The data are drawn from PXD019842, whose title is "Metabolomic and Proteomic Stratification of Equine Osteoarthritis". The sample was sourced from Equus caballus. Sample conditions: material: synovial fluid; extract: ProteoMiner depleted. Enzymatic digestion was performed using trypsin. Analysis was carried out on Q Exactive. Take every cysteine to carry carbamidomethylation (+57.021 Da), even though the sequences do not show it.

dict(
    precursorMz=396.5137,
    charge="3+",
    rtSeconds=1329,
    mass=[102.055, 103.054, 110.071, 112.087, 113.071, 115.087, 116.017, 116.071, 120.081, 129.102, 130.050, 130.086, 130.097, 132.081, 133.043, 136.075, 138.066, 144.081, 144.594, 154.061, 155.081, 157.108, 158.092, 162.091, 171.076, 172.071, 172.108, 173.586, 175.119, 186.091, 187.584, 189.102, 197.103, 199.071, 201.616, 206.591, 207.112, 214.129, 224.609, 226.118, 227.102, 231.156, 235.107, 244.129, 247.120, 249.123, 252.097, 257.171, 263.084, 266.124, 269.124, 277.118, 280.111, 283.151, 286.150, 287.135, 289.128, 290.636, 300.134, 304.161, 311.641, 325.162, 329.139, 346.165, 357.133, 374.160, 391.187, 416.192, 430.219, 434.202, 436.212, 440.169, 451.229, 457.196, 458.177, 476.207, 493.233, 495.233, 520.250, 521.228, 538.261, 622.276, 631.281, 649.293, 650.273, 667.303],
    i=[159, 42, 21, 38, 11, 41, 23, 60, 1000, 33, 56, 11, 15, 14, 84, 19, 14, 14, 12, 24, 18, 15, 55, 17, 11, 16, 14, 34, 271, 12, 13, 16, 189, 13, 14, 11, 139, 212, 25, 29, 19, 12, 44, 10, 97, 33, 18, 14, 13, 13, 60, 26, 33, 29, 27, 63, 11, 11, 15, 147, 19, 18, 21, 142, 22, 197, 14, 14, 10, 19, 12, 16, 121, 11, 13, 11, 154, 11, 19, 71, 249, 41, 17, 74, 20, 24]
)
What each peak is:
imm E	102.055
imm R-NH3	112.087
imm F	120.081
imm C(cam)	133.043
y1-H2O	157.108
y1-NH3	158.092
y1	175.119
b3²⁺	187.584
b2-NH3	197.103
internal SF-CO	207.112
b2	214.129
y3²⁺	226.118
internal SF	235.107
internal FE-CO	249.123
internal FE	277.118
y2-H2O	286.150
y2-NH3	287.135
y2	304.161
a3	346.165
b3-NH3	357.133
b3	374.160
y3-NH3	434.202
y3	451.229
a4	493.233
y4-H2O	520.250
b4	521.228
y4	538.261
a5	622.276
y5-H2O	649.293
b5	650.273
y5	667.303
Possible peptides: {"GRCFESFER": "99%"}
Modified residues: only the fixed ones | Formula: C50H74N16O16S | Mass error: +0.3 ppm | Intensity explained: 76% | Residues whose order the peaks leave open: G1-R2